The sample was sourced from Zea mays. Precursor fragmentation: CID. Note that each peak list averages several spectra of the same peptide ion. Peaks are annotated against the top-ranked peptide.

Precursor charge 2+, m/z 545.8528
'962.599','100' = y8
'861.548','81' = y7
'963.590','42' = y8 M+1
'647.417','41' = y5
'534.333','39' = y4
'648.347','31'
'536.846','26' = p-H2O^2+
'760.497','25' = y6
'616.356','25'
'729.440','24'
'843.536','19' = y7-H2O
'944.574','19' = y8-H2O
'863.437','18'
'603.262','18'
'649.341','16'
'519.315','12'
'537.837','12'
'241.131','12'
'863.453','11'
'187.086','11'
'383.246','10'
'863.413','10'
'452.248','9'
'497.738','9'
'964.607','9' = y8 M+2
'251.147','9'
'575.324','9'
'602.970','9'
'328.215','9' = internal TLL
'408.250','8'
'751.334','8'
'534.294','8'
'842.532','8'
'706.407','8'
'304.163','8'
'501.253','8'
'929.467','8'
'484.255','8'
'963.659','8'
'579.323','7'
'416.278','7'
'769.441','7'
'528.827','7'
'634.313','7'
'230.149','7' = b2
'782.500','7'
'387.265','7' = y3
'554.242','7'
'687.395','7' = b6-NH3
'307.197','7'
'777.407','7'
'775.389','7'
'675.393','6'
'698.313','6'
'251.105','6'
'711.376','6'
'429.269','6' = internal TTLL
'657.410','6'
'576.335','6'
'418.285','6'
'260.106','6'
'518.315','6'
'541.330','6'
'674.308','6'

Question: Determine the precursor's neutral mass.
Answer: It is 1089.691 Da, since (m/z − 1.00728) × 2 gives that value.

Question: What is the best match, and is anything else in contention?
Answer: KTTLLFVIR
Certainty: 0.99

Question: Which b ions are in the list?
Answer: b2.

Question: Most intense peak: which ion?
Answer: m/z 962.599 = y8; the last 8 residues (TTLLFVIR), charge 1+.

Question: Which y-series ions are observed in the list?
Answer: y3, y4, y5, y6, y7 and y8.

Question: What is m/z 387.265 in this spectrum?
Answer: You are looking at y3 at m/z 387.265, which corresponds to the last 3 residues (VIR), charge 1+.